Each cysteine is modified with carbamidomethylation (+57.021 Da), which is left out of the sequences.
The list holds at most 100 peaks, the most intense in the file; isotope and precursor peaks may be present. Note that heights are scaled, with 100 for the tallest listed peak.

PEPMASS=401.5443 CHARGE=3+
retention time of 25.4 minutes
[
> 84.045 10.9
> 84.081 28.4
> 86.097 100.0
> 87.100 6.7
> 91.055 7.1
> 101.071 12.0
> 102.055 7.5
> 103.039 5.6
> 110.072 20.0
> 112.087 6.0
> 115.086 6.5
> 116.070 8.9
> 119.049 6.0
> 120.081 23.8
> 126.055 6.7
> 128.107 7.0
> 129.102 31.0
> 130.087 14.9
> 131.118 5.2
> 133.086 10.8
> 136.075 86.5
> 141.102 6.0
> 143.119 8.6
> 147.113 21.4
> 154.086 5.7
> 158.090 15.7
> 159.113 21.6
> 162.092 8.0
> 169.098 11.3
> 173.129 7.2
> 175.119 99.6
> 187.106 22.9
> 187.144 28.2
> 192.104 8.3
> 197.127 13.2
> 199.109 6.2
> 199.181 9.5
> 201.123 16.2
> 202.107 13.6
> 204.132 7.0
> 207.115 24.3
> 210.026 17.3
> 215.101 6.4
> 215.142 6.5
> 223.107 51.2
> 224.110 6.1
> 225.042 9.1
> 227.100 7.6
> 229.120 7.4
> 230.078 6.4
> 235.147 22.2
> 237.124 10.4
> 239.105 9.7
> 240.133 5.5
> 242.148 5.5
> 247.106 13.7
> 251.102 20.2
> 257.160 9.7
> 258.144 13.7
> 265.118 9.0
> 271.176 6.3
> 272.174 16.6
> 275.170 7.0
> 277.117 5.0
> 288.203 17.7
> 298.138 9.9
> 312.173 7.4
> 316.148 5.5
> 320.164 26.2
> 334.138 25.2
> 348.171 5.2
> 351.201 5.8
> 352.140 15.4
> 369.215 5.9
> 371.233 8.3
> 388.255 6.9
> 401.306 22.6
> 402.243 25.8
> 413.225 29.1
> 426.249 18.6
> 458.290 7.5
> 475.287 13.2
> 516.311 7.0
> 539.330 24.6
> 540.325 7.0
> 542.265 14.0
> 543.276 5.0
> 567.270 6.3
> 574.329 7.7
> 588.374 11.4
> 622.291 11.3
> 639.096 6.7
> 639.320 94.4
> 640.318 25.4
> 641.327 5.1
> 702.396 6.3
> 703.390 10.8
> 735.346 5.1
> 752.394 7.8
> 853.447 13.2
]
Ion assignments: 84.045 imm E-H2O, 86.097 imm L/I, 87.100 imm L/I isotope, 102.055 imm E, 110.072 imm H, 112.087 imm R-NH3, 136.075 imm Y, 158.090 y1-NH3, 159.113 a2, 169.098 b2-H2O, 175.119 y1, 187.106 b2, 187.144 int. TI-CO, 197.127 int. TI-H2O, 199.109 int. PE-CO, 207.115 y3 2+, 215.142 int. TI, 223.107 int. SY-CO, 224.110 int. SY-CO isotope, 227.100 int. PE, 237.124 int. YT-CO, 247.106 int. YT-H2O, 251.102 int. SY, 265.118 int. YT, 312.173 y2, 320.164 y5 2+, 413.225 y3, 542.265 y4, 543.276 y9-H2O 2+, 622.291 y5-NH3, 639.320 y5, 640.318 y5 isotope, 641.327 y5 2nd isotope, 752.394 y6, 853.447 y7
Hits: {"VSYTIPETHR": 0.99}
Modified residues: none
Calculated monoisotopic mass: 1201.6091 Da
Intensity explained: 54%
Backbone bonds with an ion: 8 of 9
Organism: Mus musculus
Neutral mass: 1201.611 Da

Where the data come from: Sample from Mus musculus. Digestion of the proteins employed trypsin. These are HCD spectra acquired on LTQ Orbitrap Velos.